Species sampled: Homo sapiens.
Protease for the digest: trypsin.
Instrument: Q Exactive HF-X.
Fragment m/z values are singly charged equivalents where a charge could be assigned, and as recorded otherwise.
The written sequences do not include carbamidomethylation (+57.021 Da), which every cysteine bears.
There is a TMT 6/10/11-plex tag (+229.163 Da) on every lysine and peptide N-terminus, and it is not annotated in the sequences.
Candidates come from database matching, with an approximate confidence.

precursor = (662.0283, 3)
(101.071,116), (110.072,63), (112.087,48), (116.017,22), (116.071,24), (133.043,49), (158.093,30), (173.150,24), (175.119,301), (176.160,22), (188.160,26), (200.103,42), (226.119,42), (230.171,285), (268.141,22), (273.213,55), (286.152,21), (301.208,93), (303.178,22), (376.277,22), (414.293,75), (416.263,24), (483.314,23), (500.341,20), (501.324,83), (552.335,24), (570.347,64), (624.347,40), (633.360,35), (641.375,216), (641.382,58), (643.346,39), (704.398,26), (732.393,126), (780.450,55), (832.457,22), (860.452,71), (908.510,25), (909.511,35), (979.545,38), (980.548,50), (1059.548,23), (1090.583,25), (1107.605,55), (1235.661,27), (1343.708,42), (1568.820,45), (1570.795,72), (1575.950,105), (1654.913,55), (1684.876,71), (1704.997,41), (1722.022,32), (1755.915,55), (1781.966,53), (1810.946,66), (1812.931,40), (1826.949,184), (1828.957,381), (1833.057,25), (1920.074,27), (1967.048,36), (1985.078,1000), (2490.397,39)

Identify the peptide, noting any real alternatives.
ALSCAQQAQRPQLQR
Confidence: 0.99
Also possible: none close

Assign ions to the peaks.
y(1) = 175.119; whole tag = 230.171; y(5) = 641.375; b(5) = 732.393; immonium Q = 101.071; b(1) = 301.208; b(3) = 501.324; b(2) = 414.293; y(13) = 1570.795; b(6) = 860.452; y(9)-17 = 1107.605; a(1) = 273.213; y(6)-17 = 780.450; immonium C(cam) = 133.043; immonium R-17 = 112.087; b(12) = 1568.820; b(10) = 1343.708; y(5)-17 = 624.347; b(4)-18 = 643.346; y(8)-17 = 979.545; y(1)-17 = 158.093; y(10)-17 = 1235.661; a(5) = 704.398; y(7)-17 = 908.510; y(3) = 416.263; b(8) = 1059.548; b(3)-18 = 483.314; b(13)-18^2 = 832.457; y(2) = 303.178; y(2)-17 = 286.152

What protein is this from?
Tonsoku-like protein (TONSL, Q96HA7), residues 417 to 431.

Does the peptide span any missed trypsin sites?
No missed sites.